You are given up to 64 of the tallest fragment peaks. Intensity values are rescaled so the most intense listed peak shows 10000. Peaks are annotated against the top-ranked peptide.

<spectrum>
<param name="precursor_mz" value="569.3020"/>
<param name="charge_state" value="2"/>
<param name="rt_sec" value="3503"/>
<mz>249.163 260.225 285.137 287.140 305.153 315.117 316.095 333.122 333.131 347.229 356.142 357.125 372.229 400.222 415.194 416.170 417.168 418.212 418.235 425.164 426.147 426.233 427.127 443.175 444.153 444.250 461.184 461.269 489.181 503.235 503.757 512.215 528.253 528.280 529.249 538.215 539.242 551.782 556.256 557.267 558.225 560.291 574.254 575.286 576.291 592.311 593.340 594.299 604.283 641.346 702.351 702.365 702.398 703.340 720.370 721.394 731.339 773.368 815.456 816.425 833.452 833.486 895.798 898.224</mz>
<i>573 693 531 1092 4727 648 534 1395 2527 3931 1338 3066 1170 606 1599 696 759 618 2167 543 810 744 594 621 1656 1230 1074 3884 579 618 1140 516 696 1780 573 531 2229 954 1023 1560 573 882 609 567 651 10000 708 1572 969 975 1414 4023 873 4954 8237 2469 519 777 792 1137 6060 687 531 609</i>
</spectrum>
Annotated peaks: {"b2-H2O+": 287.14, "b2+": 305.15, "int(MNS)": 333.12, "y3+": 347.23, "b3-H2O+": 400.22, "b3+": 418.24, "y4-NH3+": 444.25, "int(QMNS)": 461.18, "y4+": 461.27, "b4-H2O+": 528.28, "precursor-H2O++": 560.29, "y5-NH3+": 575.29, "y5+": 592.31, "y6-H2O+": 702.37, "y6-NH3+": 703.34, "y6+": 720.37, "b6-H2O+": 773.37, "y7-H2O+": 815.46, "y7-NH3+": 816.43, "y7+": 833.45}
Best candidate: (fo)-LYLQMNSLK - leaning, 80%; or another sequence or form - doubtful, 20%

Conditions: Digestion of the proteins employed trypsin. Tandem mass spectra were obtained on timsTOF Pro.